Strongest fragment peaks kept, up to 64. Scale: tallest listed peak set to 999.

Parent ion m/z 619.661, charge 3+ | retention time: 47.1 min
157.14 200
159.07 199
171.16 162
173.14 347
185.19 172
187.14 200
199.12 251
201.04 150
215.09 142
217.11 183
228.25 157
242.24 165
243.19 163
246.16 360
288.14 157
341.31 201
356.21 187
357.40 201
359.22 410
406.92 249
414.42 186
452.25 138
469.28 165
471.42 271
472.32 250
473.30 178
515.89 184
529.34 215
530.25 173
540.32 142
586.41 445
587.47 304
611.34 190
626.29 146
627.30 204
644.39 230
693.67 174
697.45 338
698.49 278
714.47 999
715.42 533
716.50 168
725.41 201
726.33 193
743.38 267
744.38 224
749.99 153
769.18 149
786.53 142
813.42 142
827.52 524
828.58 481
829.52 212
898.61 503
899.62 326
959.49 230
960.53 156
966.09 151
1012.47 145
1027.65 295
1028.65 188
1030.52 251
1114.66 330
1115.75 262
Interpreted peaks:
y2: 246.16
y5: 586.41
y6: 714.47
y7: 827.52
y7++: 414.42
y8: 898.61
y9: 1027.65
y10: 1114.66
b2: 173.14
b3: 288.14
b7: 644.39
b8: 743.38
b10: 959.49
b11: 1030.52
b11++: 515.89
y2-H2O: 228.25
y3-H2O: 341.31
y6-NH3: 697.45
b7-H2O: 626.29
b8-H2O: 725.41
b9-H2O++: 406.92
b10-H2O++: 471.42
b11-H2O: 1012.47
b4 or y3: 359.22
b7-NH3 or b13-H2O++: 627.30
y14++ or b15++: 749.99
y6 iso1: 715.42
y8 iso1: 899.62
b10 iso1: 960.53
y9 iso1: 1028.65
y10 iso1: 1115.75
Shortlist:
1. ATDANGNVSEALQNIIVK: 99%
Formula: C78H133N23O29
Calculated mass: 1855.9640 Da
Cleavages seen: 10 of 17
Source protein: Type 3a cellulose-binding domain protein (Ccel_1491, B8I218)
Order not fixed by the main ion series: A1-T2, A4-N7, N14-I16, V17-K18

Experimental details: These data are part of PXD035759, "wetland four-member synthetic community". Experimental condition: organism: Ruminiclostridium cellulolyticum + Desulfovibrio vulgaris + Methanospirillum hungatei + Methanosaeta concilii; strain: H10 + Hildenborough + JF-1 + GP6; material: cells (quad-culture cell pellet); medium: modified VM medium with 10 g/L cellulose. Digestion enzyme: trypsin. Measured on LTQ Orbitrap Elite (HCD). Low-resolution MS/MS; allow 0.5 m/z on fragment masses.